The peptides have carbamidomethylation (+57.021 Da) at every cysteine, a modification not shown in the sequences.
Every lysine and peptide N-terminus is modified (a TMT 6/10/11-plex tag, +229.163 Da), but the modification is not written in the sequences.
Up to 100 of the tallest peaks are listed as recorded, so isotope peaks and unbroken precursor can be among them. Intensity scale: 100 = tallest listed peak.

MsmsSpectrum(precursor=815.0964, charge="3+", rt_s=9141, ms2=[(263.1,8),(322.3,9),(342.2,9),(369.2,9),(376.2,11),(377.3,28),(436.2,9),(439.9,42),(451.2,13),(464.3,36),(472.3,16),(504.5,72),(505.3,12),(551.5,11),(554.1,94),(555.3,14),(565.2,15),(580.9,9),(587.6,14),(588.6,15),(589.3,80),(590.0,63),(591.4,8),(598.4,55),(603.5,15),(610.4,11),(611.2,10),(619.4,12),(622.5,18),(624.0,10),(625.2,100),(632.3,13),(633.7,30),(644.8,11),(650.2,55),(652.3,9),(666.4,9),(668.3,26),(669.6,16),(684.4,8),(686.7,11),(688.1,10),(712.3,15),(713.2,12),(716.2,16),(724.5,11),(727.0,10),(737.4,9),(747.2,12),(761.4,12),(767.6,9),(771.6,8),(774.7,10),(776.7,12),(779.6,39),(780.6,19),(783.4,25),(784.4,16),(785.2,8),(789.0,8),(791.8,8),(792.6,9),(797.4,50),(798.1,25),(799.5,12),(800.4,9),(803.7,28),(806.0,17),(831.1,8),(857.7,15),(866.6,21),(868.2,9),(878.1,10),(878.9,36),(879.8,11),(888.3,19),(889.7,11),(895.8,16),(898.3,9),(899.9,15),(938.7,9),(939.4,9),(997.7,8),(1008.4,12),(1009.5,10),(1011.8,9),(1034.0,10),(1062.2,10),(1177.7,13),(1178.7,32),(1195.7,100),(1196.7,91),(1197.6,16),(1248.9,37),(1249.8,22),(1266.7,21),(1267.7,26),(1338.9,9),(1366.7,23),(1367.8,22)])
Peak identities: 322.3 -> y2 | 451.2 -> y3 | 472.3 -> b2 | 504.5 -> b7 2+ | 551.5 -> b3-H2O | 554.1 -> b8 2+ | 565.2 -> y4 | 598.4 -> y10 2+ | 625.2 -> b10 2+ | 666.4 -> b4 | 669.6 -> y12 2+ | 712.3 -> y5 | 779.6 -> b5 | 780.6 -> b5 isotope | 783.4 -> y6 or y14 2+ | 831.1 -> b14 2+ | 866.6 -> b15 2+ | 889.7 -> y16 2+ | 1195.7 -> y10 | 1196.7 -> y10 isotope | 1248.9 -> b10 | 1249.8 -> b10 isotope | 1266.7 -> y11
Candidate peptides:
1. ELPPLVEVAAPDEAAFNEFR - 99%
Formula: C109[13C]4H172N25[15N]O34
Theoretical neutral mass: 2442.2634 Da
Mass error: +1.6 ppm
Intensity explained: 39%
Bond coverage: 12 of 19
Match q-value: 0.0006
From protein: Cytosolic iron-sulfur protein assembly protein CIAO1 homolog (PAPYR_1294, A0ABQ8USK4)
Precursor neutral mass: 2442.267 Da
Peptide ends: one end was not made by the enzyme

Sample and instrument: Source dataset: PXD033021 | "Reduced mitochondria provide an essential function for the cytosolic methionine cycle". In terms of species, the sample is from Paratrimastix pyriformis. The peptides result from digestion with trypsin. These are CID spectra acquired on Orbitrap Fusion. The fragment scans are low resolution (about ±0.5 m/z).